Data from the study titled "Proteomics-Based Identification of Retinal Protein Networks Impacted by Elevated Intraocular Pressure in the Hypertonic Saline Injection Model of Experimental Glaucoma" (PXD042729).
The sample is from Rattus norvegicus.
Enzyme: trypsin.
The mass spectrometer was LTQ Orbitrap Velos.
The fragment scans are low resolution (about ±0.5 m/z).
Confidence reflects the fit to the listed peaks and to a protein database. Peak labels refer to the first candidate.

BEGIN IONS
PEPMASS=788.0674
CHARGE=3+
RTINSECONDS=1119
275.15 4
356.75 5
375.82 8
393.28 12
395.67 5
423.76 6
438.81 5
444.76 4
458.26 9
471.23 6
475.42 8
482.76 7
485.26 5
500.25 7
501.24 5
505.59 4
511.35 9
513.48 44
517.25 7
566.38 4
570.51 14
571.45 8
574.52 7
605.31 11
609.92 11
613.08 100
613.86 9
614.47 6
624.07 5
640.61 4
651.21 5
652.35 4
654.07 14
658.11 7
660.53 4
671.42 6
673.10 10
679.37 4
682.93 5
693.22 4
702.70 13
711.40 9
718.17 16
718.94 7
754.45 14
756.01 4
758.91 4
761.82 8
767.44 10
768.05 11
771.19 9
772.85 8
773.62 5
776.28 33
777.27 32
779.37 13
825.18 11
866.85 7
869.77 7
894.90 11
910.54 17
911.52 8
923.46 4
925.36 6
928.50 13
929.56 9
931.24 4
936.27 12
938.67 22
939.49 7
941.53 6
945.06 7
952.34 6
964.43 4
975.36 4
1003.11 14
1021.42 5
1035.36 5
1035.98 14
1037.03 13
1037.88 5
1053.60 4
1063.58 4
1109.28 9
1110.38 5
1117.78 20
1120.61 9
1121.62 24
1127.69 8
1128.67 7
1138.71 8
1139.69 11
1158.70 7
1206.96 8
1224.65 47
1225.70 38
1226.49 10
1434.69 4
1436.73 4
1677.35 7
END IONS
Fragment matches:
275.15: y3 +AGK
475.42: y5 +AE
711.40: y7 +HV
941.53: y9 +TE
471.23: y9^2
1127.69: y11 +GE
1224.65: y12 +P
613.08: y12^2
1434.69: y14 +PL
718.17: y14^2
938.67: y18^2
928.50: b8
513.48: b9^2 +P
1138.71: b10 +L
761.82: b14^2
894.90: b16^2 +EH
458.26: y5-NH3
923.46: y9-H2O
910.54: b8-H2O
1120.61: b10-H2O
1121.62: b10-NH3
702.70: y20^3 or b13-H2O^2
1035.98: b19-NH3^2 or b19-H2O^2
929.56: b8 M+1
1128.67: y11 M+1
1225.70: y12 M+1
Ranking:
* EQTKAELQPLPGETEHVAEAGK (prob. 99%)
PTMs: none
Chemical formula: C101H164N28O37
Monoisotopic mass: 2361.1812 Da
Share of listed intensity explained: 44%
Backbone bonds with an ion: 11 of 21
Observed mass: 2361.180 Da